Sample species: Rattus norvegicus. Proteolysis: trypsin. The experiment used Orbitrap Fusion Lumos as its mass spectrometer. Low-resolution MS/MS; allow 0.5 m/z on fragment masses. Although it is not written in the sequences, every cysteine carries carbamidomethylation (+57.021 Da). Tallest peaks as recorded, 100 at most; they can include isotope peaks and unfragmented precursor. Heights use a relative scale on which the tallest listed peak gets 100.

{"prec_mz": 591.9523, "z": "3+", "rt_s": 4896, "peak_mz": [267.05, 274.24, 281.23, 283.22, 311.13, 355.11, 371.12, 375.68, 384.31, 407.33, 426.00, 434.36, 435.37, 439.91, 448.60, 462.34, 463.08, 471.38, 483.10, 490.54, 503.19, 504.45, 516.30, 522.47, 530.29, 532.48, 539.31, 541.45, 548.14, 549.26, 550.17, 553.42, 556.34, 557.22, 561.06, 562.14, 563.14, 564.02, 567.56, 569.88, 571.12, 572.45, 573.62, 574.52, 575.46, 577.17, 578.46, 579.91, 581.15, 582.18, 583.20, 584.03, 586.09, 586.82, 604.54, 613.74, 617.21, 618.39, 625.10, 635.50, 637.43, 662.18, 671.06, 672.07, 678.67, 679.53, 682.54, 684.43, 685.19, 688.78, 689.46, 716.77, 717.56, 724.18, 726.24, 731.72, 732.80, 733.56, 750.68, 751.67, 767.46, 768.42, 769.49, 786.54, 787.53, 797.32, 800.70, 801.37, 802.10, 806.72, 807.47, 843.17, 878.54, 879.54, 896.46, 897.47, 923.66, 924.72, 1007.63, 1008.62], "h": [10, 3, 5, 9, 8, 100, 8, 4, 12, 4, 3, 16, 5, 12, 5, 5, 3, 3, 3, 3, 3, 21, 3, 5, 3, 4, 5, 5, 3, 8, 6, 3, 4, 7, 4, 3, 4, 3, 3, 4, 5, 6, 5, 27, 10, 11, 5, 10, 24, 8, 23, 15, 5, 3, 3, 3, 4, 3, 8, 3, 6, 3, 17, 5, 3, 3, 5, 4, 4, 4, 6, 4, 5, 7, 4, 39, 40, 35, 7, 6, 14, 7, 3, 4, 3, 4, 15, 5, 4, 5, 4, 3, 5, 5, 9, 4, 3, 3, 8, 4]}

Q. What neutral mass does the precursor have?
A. In daltons, 1772.835, from (m/z − 1.00728) × 3.

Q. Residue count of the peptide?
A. Its length is 13 residues.

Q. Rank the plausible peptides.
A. KDYPNLFEWFCVR (very strong)

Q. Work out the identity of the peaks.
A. y2 (274.24), y5++ (384.31), b3 (407.33), y3 (434.36), y3 isotope (435.37), b7++ or y6-H2O++ (439.91), b4 or b8++ (504.45), b10++ (671.06), b6 (731.72), y5 (767.46), y5 isotope (768.42), b12++ (800.70), y6 (896.46), y6 isotope (897.47), b8 (1007.63), b8 isotope (1008.62)

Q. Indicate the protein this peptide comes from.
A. Protein disulfide isomerase Creld2 (Creld2, Q4G063), residues 107 to 119.